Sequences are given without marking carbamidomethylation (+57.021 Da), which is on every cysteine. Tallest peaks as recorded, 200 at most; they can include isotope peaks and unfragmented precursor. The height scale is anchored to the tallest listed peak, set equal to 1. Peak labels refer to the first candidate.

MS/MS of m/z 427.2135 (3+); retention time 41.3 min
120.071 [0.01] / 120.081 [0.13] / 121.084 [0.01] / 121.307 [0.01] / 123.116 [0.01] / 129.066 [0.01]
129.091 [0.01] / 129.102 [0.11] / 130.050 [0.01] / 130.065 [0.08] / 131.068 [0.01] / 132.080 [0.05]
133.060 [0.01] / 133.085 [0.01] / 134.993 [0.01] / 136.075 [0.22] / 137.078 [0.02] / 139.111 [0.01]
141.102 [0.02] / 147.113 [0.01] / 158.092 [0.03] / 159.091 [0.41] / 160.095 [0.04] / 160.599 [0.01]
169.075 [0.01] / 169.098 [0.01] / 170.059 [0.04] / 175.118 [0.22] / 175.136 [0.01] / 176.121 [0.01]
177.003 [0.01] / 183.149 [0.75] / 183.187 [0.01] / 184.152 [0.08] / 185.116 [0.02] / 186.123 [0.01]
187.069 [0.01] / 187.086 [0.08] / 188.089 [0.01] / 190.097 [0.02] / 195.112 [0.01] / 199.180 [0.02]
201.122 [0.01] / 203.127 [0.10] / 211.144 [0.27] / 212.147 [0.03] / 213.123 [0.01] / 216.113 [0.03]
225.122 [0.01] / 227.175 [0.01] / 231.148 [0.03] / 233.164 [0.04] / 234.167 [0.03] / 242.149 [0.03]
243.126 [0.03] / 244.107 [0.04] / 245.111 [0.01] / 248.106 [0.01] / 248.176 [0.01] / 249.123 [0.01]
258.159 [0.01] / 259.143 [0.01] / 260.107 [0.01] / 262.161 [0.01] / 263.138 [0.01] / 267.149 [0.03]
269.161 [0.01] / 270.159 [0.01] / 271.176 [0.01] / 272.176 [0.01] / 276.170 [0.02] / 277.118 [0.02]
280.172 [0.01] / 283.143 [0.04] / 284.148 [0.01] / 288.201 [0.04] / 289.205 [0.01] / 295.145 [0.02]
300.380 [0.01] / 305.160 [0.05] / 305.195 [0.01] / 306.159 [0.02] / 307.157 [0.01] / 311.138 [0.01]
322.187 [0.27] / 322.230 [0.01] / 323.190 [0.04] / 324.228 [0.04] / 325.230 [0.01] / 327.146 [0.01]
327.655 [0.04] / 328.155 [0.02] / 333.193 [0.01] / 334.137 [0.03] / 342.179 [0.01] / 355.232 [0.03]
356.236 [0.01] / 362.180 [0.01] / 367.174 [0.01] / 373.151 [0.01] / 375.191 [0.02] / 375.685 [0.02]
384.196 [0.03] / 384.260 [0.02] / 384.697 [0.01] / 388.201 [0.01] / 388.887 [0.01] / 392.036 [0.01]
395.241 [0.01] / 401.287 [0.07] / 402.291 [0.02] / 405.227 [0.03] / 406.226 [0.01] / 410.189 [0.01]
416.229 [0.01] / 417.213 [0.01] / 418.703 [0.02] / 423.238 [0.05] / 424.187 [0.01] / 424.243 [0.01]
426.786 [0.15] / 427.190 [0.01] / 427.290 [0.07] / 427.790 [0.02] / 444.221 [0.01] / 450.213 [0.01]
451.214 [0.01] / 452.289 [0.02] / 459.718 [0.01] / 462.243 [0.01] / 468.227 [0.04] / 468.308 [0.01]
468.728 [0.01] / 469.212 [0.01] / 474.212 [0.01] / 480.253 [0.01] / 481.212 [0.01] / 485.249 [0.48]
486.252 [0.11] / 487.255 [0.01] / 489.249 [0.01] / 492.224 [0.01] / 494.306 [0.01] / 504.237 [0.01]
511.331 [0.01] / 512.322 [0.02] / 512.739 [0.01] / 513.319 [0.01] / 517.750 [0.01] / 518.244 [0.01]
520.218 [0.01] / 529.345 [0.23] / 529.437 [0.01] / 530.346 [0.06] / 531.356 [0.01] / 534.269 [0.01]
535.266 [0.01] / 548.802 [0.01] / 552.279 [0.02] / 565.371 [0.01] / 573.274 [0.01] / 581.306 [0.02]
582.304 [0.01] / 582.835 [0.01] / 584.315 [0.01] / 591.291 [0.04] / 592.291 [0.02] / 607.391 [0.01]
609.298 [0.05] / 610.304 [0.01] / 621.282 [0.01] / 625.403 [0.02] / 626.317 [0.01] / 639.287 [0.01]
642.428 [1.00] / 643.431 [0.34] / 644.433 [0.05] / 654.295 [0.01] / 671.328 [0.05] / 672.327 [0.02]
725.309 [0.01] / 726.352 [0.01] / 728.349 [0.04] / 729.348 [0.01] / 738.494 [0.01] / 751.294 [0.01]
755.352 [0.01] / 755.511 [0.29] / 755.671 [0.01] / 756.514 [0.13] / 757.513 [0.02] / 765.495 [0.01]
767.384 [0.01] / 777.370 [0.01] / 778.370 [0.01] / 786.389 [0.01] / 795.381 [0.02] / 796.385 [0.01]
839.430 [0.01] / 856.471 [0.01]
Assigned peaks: [(175.118, "y1 +R"), (322.187, "y2 +F"), (485.249, "y3 +Y"), (243.126, "y3++"), (671.328, "y4 +W"), (728.349, "y5 +G"), (276.170, "b2 +KF"), (423.238, "b3 +F"), (552.279, "b4 +E"), (609.298, "b5 +G"), (795.381, "b6 +W"), (158.092, "y1-NH3"), (468.227, "y3-NH3"), (654.295, "y4-NH3"), (327.655, "y4-NH3++"), (258.159, "b2-H2O"), (259.143, "b2-NH3"), (405.227, "b3-H2O"), (534.269, "b4-H2O"), (591.291, "b5-H2O"), (777.370, "b6-H2O"), (248.176, "a2"), (395.241, "a3"), (581.306, "a5"), (767.384, "a6"), (334.137, "int(FEG)"), (373.151, "int(EGW)"), (424.187, "int(FFE)"), (520.218, "int(FEGW)"), (120.081, "imm F"), (136.075, "imm Y"), (159.091, "imm W"), (121.084, "imm F 13C"), (137.078, "imm Y 13C"), (160.095, "imm W 13C"), (176.121, "y1 13C"), (323.190, "y2 13C"), (328.155, "y4-NH3++ 13C"), (406.226, "b3-H2O 13C"), (424.243, "b3 13C"), (486.252, "y3 13C"), (487.255, "y3 13C2"), (582.304, "a5 13C"), (592.291, "b5-H2O 13C"), (610.304, "b5 13C"), (672.327, "y4 13C"), (729.348, "y5 13C"), (778.370, "b6-H2O 13C"), (796.385, "b6 13C")]
Top candidate: KFFEGWYFR
Estimated probability: 99%
Mods: none; Elemental formula: C66H82N14O13; Theoretical neutral mass: 1278.6186 Da; Error: +0.1 ppm; Explained intensity: 32%; Cleavages seen: 7 of 8; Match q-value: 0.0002; Measured neutral mass: 1278.619 Da; Order not shown by the fragments: K1-F2

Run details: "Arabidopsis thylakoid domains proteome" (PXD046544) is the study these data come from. The material is from Arabidopsis thaliana. The sample: strain: Col-0; genotype: wild type; material: thylakoid stroma lamellae fraction. The enzyme used for digestion was trypsin. These are HCD spectra acquired on Q Exactive.